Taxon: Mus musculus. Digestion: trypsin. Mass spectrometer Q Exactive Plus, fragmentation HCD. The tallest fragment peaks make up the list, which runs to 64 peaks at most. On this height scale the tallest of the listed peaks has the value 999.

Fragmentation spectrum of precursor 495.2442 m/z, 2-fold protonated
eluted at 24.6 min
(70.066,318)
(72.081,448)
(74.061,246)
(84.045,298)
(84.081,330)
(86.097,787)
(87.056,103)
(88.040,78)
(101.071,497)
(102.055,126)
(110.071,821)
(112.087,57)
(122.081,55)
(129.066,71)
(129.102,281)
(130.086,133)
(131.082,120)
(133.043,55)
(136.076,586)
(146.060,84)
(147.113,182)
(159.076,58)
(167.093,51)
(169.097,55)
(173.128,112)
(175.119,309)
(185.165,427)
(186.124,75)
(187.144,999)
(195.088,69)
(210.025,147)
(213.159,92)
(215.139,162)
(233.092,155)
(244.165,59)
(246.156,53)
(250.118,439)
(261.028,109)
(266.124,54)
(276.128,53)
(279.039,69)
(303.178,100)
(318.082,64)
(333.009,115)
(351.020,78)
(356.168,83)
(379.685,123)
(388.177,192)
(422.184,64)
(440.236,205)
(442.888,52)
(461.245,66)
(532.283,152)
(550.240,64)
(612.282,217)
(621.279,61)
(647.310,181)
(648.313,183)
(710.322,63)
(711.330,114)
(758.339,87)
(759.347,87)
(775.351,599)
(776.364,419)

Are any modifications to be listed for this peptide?
Negative.

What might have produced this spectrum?
TIYGDHQR
Confidence in the match: near certain, 99%
Competing matches: none close

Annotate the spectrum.
74.061 a1, 84.045 imm. Q-NH3, 86.097 imm. L/I, 88.040 imm. D, 101.071 imm. Q, 110.071 imm. H, 112.087 imm. R-NH3, 136.076 imm. Y, 175.119 y1, 187.144 a2, 215.139 b2, 266.124 HQ internal, 303.178 y2, 388.177 y6^2+, 440.236 y3, 612.282 y5, 775.351 y6

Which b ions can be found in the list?
b2.

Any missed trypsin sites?
The peptide contains none.

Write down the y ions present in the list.
y1, y2, y3, y5 and y6.